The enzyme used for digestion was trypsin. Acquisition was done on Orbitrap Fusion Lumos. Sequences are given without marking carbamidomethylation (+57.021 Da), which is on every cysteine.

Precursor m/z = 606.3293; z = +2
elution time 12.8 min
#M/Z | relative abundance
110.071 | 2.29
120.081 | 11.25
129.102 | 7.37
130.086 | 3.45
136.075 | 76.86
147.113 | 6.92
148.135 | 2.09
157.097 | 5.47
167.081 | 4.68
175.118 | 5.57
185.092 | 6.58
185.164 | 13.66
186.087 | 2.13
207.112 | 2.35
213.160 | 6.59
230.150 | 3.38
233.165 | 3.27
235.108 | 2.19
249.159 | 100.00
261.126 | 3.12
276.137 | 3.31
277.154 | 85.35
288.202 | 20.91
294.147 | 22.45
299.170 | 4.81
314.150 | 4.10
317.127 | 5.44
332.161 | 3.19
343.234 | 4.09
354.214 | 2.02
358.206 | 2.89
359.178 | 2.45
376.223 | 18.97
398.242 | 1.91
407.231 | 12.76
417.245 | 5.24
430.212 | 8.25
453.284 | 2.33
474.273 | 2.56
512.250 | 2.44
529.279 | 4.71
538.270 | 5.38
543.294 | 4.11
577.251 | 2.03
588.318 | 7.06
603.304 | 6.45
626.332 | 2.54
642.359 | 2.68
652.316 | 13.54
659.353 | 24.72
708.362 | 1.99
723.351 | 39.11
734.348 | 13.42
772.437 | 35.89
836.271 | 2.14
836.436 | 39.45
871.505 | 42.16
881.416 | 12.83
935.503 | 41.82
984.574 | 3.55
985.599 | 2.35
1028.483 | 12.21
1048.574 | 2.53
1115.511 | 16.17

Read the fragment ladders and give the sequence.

In neutral form, the 2+ precursor at m/z 606.3293 has a mass of 1210.644 Da.

Reading the y ions from the C-terminus, with water plus a proton (19.018) as the start:
y1 147.113: +128.095 = K
y2 294.147: +147.034 = M(+15.99)
y3 407.231: +113.084 = L/I
y4 538.270: +131.039 = M
y5 652.316: +114.046 = N
y6 723.351: +71.035 = A
y7 836.436: +113.085 = L/I
y8 935.503: +99.067 = V
Delta (MH+ - last y): 276.15 = a gap consistent with L/I + Y

b series read N-terminus first; origin at a proton (1.007):
b2 277.154: +276.147 = a gap consistent with L/I + Y
b3 376.223: +99.069 = V

So far the sequence reads [276.147 Da]VLANMLM[+15.9949]K, with masses in place of the unread parts. Read L as L or I.

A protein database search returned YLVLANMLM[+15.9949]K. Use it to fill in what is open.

276.147: YL, 276.147 by calculation
Peptide mass: 1210.645 Da (calculated).

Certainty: confident, 99%
Identified fragments: {"147.113": "y1", "294.147": "y2", "407.231": "y3", "538.270": "y4", "652.316": "y5", "723.351": "y6", "836.436": "y7", "935.503": "y8", "277.154": "b2", "376.223": "b3", "129.102": "y1-18", "130.086": "y1-17", "230.150": "y2-64", "276.137": "y2-18", "343.234": "y3-64", "474.273": "y4-64", "588.318": "y5-64", "659.353": "y6-64", "772.437": "y7-64", "871.505": "y8-64", "249.159": "a2", "185.164": "internal LV-28", "186.087": "internal AN", "213.160": "internal LV", "261.126": "internal LM[+15.9949]", "299.170": "internal LAN", "317.127": "internal ANM", "398.242": "internal VLAN", "430.212": "internal LANM", "136.075": "imm Y"}